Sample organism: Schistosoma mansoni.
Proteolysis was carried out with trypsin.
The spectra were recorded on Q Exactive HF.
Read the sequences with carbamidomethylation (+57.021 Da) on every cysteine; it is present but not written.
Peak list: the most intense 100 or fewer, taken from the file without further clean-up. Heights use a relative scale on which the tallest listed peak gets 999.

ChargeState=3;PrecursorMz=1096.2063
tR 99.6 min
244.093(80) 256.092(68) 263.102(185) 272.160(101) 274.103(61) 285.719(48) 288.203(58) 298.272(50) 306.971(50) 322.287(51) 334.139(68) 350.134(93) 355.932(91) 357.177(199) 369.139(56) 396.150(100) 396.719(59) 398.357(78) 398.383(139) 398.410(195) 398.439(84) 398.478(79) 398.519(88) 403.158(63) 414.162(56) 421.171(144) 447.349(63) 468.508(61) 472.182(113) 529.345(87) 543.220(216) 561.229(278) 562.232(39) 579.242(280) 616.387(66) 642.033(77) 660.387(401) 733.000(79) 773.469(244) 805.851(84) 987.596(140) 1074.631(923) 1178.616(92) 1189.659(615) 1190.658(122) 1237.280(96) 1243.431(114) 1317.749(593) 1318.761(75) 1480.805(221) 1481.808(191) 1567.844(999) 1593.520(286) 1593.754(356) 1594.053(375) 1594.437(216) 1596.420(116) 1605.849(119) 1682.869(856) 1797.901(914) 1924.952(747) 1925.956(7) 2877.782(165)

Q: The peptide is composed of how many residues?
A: Length: 29 residues.

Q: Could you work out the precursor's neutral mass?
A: 3285.597 Da, obtained as 3 × (m/z − 1.00728).

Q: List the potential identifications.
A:
1. SAFDSAIAELDQLQDDSYKDSTLIMQLLR (confidence 98%)

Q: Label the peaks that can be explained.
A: 288.20: y2 +LR | 529.35: y4 +QL | 660.39: y5 +M | 773.47: y6 +I | 987.60: y8 +TL | 1074.63: y9 +S | 1189.66: y10 +D | 1317.75: y11 +K | 1480.81: y12 +Y | 1567.84: y13 +S | 1682.87: y14 +D | 1797.90: y15 +D | 421.17: b4 | 579.24: b6 +SA | 403.16: b4-18 | 561.23: b6-18 | 244.09: int DQ | 256.09: int DSA-18 | 263.10: int FD | 272.16: int SAI | 274.10: int DSA | 334.14: int AFD | 350.13: int FDS | 357.18: int LDQ | 562.23: b6-18 M+1 | 1190.66: y10 M+1 | 1318.76: y11 M+1 | 1481.81: y12 M+1